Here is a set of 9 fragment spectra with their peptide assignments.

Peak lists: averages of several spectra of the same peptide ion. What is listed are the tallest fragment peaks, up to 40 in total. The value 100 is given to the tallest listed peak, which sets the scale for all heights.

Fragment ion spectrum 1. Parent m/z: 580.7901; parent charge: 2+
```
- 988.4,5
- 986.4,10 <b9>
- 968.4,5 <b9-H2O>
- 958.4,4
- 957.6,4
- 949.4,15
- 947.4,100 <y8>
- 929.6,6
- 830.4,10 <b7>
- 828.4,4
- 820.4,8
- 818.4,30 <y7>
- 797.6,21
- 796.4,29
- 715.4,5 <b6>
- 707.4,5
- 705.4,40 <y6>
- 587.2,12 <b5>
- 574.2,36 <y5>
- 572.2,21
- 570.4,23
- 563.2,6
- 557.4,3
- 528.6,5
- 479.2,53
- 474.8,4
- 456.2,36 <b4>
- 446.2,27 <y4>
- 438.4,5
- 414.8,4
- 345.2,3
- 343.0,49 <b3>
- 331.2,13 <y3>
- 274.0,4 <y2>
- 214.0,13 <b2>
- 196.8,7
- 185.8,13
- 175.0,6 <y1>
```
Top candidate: NVELMQDGVR (almost certain)
PTMs: none
Calculated monoisotopic mass: 1159.5656 Da

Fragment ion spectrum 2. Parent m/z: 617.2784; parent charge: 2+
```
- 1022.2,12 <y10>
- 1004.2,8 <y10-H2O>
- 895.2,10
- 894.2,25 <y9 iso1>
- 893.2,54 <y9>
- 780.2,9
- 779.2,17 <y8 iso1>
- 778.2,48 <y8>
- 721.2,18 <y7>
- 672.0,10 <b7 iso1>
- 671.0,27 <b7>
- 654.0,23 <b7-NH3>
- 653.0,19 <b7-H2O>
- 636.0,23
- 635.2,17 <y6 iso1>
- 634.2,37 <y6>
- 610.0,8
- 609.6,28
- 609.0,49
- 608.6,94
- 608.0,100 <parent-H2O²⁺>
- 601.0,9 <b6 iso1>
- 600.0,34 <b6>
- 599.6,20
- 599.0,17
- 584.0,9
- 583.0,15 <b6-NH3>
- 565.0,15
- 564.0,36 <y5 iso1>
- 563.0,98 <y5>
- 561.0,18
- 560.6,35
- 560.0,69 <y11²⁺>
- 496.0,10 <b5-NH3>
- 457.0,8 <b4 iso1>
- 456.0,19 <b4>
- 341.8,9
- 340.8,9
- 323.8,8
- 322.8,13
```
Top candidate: NPEDGSAPYGAR (almost certain)
PTMs: none
Calculated monoisotopic mass: 1232.5422 Da

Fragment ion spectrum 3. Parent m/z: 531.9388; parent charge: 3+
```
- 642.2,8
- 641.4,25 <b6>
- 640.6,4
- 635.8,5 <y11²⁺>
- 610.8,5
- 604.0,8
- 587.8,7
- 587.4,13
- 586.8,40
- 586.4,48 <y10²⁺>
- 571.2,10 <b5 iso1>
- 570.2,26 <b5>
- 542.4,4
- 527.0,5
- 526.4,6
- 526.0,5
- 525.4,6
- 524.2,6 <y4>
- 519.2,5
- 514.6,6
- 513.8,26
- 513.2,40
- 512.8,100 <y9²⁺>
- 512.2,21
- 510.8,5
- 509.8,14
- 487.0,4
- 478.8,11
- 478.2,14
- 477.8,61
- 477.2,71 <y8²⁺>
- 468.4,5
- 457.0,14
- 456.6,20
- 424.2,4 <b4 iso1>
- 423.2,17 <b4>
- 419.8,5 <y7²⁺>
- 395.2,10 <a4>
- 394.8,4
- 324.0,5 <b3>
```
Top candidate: Q[Gln->pyro-Glu]DPVFADTNVHVLR (almost certain)
PTMs: cyclisation to pyroglutamate on Q1
Calculated monoisotopic mass: 1592.7947 Da

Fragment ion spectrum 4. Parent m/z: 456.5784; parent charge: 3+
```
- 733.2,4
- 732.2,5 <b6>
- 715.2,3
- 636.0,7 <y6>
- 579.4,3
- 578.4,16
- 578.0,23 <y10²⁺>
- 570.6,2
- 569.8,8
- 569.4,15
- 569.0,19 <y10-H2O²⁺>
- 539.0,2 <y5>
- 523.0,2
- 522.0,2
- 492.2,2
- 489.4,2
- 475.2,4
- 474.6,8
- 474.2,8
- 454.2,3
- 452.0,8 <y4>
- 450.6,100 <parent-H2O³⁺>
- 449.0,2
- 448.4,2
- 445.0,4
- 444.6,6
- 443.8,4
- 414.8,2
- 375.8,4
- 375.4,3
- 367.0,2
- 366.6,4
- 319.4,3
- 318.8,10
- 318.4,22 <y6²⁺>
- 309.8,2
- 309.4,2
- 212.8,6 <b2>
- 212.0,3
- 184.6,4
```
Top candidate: IVLYENPSFTGK (almost certain)
PTMs: none
Calculated monoisotopic mass: 1366.7133 Da

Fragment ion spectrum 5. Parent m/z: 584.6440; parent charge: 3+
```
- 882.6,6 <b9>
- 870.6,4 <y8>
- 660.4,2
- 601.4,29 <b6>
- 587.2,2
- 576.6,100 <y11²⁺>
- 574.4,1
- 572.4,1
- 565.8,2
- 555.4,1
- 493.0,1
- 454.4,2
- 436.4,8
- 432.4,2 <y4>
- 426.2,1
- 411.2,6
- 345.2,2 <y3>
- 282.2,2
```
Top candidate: GDEEGIPAIPIDISGIR (highly likely)
PTMs: none
Calculated monoisotopic mass: 1750.9101 Da

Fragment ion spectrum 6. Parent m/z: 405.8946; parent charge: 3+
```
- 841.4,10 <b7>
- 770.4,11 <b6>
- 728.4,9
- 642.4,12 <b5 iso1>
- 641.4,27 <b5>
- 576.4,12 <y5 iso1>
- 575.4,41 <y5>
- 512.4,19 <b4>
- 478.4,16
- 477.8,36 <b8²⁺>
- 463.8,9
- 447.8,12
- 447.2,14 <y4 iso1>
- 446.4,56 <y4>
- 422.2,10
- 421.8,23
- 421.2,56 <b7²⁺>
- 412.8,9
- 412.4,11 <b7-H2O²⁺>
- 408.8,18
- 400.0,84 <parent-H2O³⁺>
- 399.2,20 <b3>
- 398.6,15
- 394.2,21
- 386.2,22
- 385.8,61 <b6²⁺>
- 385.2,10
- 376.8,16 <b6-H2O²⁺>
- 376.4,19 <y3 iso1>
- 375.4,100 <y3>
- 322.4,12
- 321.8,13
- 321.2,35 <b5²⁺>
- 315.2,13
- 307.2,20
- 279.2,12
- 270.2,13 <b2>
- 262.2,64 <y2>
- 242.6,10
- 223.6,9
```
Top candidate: IRELEEALSR (almost certain)
PTMs: none
Calculated monoisotopic mass: 1214.6619 Da

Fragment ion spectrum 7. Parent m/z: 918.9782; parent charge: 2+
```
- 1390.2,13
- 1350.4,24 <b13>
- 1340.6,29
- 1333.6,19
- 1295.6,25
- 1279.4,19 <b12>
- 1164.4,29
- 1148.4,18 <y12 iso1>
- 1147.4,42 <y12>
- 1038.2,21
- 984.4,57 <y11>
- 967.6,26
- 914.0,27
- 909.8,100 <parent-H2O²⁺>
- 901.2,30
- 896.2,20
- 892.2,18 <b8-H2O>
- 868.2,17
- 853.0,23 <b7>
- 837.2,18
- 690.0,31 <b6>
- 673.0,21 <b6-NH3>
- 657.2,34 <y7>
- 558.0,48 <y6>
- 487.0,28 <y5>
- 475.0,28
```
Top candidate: QSVLDFYGGNVVAGPVSK (highly likely)
PTMs: none
Calculated monoisotopic mass: 1835.9418 Da

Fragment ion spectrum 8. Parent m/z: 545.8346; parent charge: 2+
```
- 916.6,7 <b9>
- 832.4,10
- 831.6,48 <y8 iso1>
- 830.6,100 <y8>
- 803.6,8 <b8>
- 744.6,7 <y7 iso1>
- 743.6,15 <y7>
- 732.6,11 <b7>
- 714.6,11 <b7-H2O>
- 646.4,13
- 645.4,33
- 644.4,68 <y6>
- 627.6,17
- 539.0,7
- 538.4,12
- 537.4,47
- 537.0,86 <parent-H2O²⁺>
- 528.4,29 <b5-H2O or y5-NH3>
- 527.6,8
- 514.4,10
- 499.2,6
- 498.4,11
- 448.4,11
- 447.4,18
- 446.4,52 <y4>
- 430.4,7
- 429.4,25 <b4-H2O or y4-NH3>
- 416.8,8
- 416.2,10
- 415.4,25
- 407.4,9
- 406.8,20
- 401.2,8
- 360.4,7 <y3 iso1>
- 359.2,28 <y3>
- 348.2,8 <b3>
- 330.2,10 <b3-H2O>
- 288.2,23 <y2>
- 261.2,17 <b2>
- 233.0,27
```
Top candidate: FLSVVVSALR (almost certain)
PTMs: none
Calculated monoisotopic mass: 1089.6546 Da

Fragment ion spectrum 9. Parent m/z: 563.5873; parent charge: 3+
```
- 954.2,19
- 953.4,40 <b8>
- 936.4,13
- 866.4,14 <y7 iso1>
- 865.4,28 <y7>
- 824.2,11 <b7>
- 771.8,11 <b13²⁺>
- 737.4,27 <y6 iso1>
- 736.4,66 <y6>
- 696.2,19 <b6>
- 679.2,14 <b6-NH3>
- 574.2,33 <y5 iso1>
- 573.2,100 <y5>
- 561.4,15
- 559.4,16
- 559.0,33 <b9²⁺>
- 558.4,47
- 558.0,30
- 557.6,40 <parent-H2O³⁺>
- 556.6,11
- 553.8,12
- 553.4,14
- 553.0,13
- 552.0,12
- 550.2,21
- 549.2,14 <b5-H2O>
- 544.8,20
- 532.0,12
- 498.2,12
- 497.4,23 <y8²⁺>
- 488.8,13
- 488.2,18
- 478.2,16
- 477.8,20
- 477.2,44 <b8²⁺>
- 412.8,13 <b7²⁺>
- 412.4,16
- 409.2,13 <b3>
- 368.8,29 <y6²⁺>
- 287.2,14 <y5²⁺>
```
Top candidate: MNYSAEQEYPDLTK (highly likely)
PTMs: none
Calculated monoisotopic mass: 1687.7400 Da

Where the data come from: The material is from Danio rerio. The experiment used CID for fragmentation. Fragment tolerance: 0.5 m/z.